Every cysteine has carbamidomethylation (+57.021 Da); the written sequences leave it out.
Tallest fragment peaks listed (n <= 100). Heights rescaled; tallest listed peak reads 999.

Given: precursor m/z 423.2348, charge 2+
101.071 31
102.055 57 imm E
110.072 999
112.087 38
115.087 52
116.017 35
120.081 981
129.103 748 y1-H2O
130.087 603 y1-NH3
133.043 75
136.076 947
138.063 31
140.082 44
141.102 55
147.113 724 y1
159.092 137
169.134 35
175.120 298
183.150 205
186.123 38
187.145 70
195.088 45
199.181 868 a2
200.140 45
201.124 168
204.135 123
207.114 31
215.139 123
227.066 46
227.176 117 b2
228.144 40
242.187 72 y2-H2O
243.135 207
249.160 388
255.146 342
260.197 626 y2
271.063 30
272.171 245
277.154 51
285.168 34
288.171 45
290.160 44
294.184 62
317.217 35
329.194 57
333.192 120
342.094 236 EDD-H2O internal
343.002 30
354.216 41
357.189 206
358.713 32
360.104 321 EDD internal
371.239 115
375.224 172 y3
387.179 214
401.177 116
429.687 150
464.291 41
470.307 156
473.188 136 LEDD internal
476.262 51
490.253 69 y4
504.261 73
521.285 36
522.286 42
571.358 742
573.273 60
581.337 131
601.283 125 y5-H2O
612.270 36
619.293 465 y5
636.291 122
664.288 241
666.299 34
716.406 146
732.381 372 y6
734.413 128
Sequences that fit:
- LLEDDLK (99%)
Modifications: none
Elemental formula: C37H64N8O14
Precursor error: +1.0 ppm
Explained intensity: 38%
Bonds covered: 6 of 6
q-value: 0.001
Organism: Neurospora crassa
Precursor neutral mass: 844.455 Da

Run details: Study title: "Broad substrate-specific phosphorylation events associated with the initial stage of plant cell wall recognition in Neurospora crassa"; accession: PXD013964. Sample organism: Neurospora crassa. Proteins were subjected to digestion with trypsin. Instrument: Q Exactive.